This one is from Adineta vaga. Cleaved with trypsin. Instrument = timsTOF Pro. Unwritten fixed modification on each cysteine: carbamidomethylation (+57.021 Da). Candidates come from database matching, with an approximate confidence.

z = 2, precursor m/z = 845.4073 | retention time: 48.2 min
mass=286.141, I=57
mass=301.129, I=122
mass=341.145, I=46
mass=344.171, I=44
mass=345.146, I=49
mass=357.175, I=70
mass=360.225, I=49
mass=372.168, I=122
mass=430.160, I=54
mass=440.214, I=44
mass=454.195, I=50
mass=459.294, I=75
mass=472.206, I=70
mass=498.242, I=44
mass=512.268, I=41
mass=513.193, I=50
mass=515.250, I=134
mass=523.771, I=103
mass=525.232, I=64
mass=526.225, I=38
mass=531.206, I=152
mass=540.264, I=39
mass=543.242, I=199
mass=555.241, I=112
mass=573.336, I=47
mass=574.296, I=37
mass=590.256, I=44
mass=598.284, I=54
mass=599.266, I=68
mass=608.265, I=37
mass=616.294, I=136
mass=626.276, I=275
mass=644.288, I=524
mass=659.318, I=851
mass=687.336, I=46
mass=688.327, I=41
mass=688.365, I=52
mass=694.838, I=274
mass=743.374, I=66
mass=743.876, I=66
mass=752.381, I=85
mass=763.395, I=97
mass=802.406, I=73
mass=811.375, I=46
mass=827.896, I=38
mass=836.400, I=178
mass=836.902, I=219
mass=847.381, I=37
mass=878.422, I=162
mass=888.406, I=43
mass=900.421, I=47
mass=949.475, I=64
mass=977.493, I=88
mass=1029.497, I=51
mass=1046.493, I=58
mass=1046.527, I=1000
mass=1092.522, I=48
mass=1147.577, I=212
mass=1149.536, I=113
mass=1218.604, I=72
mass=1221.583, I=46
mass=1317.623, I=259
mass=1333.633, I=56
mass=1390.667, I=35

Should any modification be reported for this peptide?
No, none to report.

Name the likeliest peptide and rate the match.
GEIGDATPFNDNVNVK, 99%

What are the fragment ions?
ion	m/z
internal IGD	286.141
b4	357.175
y3	360.225
b5-H2O	454.195
y4	459.294
b5	472.206
y9-NH3^2	515.250
y9^2	523.771
b6-H2O	525.232
b6	543.242
y5	573.336
y10^2	574.296
a7	616.294
b7-H2O	626.276
b7	644.288
y6	688.365
y14-H2O^2	743.374
y14-H2O^2+i	743.876
y14^2	752.381
y7	802.406
prec-H2O^2	836.400
prec-NH3^2	836.902
b9	888.406
y8	949.475
y9-NH3	1029.497
y9	1046.527
y10	1147.577
y11	1218.604
y12	1333.633
y13	1390.667

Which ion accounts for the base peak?
mz=1046.527; ion=y9; description=the last 9 residues (PFNDNVNVK), charge 1+

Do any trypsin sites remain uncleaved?
None present.